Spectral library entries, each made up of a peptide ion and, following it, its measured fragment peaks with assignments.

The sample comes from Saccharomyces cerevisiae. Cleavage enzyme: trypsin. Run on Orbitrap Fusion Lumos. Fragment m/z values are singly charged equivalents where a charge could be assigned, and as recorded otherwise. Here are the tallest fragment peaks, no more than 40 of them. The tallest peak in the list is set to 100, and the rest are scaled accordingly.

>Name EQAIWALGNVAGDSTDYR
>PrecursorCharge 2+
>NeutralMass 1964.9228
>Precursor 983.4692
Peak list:
1. MZ 240.098 INT 23 b2-H2O+
2. MZ 258.108 INT 15 b2+
3. MZ 311.135 INT 36 b3-H2O+
4. MZ 311.208 INT 26
5. MZ 329.146 INT 32 b3+
6. MZ 338.183 INT 53 y2+
7. MZ 371.208 INT 7 int AIW
8. MZ 385.256 INT 6
9. MZ 396.225 INT 12
10. MZ 424.220 INT 10 b4-H2O+
11. MZ 442.232 INT 7 b4+
12. MZ 610.298 INT 11 b5-H2O+
13. MZ 628.310 INT 6 b5+
14. MZ 641.290 INT 29 y5+
15. MZ 681.336 INT 6 b6-H2O+
16. MZ 699.347 INT 13 b6+
17. MZ 774.410 INT 8
18. MZ 813.339 INT 20 y7+
19. MZ 884.376 INT 33 y8+
20. MZ 889.455 INT 9
21. MZ 959.492 INT 6
22. MZ 960.494 INT 33
23. MZ 1059.562 INT 31
24. MZ 1097.486 INT 17 y10+
25. MZ 1137.482 INT 5 y11-NH3+
26. MZ 1154.508 INT 100 y11+
27. MZ 1222.625 INT 29
28. MZ 1267.592 INT 60 y12+
29. MZ 1310.660 INT 53
30. MZ 1338.630 INT 71 y13+
31. MZ 1423.744 INT 18
32. MZ 1524.708 INT 85 y14+
33. MZ 1538.772 INT 13
34. MZ 1607.788 INT 7
35. MZ 1625.804 INT 46
36. MZ 1637.791 INT 12 y15+
37. MZ 1708.830 INT 9 y16+
38. MZ 1913.974 INT 19
39. MZ 1964.882 INT 21
40. MZ 2140.066 INT 12
END
Confidence in the match: 99%